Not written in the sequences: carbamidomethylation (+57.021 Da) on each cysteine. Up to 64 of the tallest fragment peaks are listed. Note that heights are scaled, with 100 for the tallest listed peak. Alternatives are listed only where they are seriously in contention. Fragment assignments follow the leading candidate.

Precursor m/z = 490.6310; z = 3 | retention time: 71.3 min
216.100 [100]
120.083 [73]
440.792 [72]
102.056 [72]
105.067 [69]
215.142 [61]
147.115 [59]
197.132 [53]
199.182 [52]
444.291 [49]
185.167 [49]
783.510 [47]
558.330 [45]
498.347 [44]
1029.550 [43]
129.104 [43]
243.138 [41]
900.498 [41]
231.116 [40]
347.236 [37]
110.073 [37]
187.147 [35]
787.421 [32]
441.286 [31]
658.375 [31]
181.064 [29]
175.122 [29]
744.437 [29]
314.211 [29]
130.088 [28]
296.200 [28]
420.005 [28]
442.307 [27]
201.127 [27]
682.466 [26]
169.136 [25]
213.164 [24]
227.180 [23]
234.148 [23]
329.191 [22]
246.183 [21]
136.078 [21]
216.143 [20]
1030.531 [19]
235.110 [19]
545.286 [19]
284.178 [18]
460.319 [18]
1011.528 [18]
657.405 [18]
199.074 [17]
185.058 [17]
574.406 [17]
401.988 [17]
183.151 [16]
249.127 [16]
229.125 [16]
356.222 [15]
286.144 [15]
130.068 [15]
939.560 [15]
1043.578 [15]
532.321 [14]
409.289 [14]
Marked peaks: 102.056 [imm(E)] | 129.104 [y1-H2O] | 130.088 [y1-NH3] | 147.115 [y1] | 185.167 [a2] | 213.164 [b2] | 234.148 [y2] | 296.200 [b3-H2O] | 314.211 [b3] | 347.236 [y3] | 409.289 [b4-H2O] | 444.291 [y4] | 558.330 [y5] | 657.405 [y6] | 744.437 [y7] | 1043.578 [y10]
Peptide matches:
1. VLTIVEASVNPISK (confident)
Chemical formula: C66H116N16O21
Mass error: +14.3 ppm
Explained intensity: 27%
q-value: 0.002
Protein: Erbin (ERBIN, Q96RT1)
Residues: 116-129
Protein's organism: Homo sapiens
Precursor neutral mass: 1468.871 Da

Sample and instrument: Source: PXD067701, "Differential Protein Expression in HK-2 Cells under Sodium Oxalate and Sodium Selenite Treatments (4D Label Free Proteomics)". Taxonomy: Homo sapiens. The proteins were cleaved with trypsin. Instrument and fragmentation method: Q Exactive, HCD.